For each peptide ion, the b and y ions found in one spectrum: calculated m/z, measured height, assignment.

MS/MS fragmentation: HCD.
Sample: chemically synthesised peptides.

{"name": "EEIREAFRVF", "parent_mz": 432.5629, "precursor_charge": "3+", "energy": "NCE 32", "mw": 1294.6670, "mz": [166.086, 265.155, 421.256, 462.756, 519.298, 565.801, 568.324, 583.819, 768.404], "intensity": [250, 80, 300, 999, 689, 60, 809, 160, 180], "assignment": ["y1", "y2", "y3", "y7²⁺", "y8²⁺", "b9²⁺", "y4", "y9²⁺", "y6"]}

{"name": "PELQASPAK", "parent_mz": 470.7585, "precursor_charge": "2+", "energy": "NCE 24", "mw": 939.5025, "mz": [147.113, 218.150, 227.103, 315.203, 340.187, 357.711, 402.235, 468.245, 473.272, 539.282, 601.330, 626.314, 714.414, 794.404, 843.457], "intensity": [130, 30, 669, 190, 190, 20, 130, 110, 230, 70, 310, 90, 999, 80, 460], "assignment": ["y1", "y2", "b2", "y3", "b3", "y7²⁺", "y4", "b4", "y5", "b5", "y6", "b6", "y7", "b8", "y8"]}

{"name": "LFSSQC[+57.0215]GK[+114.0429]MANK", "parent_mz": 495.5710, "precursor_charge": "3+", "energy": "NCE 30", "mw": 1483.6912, "mz": [147.113, 261.160, 332.193, 348.192, 381.700, 461.715, 463.233, 525.745, 569.261, 612.779, 686.311, 705.371, 762.393, 922.423, 1050.482, 1137.514], "intensity": [300, 999, 380, 200, 30, 130, 420, 180, 280, 529, 390, 140, 539, 749, 90, 100], "assignment": ["y1", "b2", "y3", "b3", "y6²⁺", "y7²⁺", "y4", "y8²⁺", "y9²⁺", "b10²⁺", "y11²⁺", "y5", "y6", "y7", "y8", "y9"]}

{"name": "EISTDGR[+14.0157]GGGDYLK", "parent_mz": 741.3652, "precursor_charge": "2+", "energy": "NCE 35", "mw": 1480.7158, "mz": [147.113, 243.134, 260.197, 423.260, 468.749, 620.302, 676.844, 709.352, 936.490, 1059.470, 1152.564, 1222.533, 1239.596, 1335.618], "intensity": [440, 70, 230, 180, 200, 80, 60, 50, 130, 999, 50, 350, 260, 60], "assignment": ["y1", "b2", "y2", "y3", "y9²⁺", "y12²⁺", "y13²⁺", "y7", "y9", "b11", "y11", "b12", "y12", "b13"]}

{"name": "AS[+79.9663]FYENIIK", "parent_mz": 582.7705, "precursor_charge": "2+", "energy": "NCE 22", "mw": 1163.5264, "mz": [147.113, 239.043, 260.197, 373.281, 386.111, 390.219, 463.753, 487.324, 547.252, 616.366, 779.430, 905.344, 926.498, 1093.497], "intensity": [400, 260, 220, 40, 30, 100, 190, 210, 30, 529, 999, 30, 410, 40], "assignment": ["y1", "b2", "y2", "y3", "b3", "y6²⁺", "y7²⁺", "y4", "y8²⁺", "y5", "y6", "b7", "y7", "y8"]}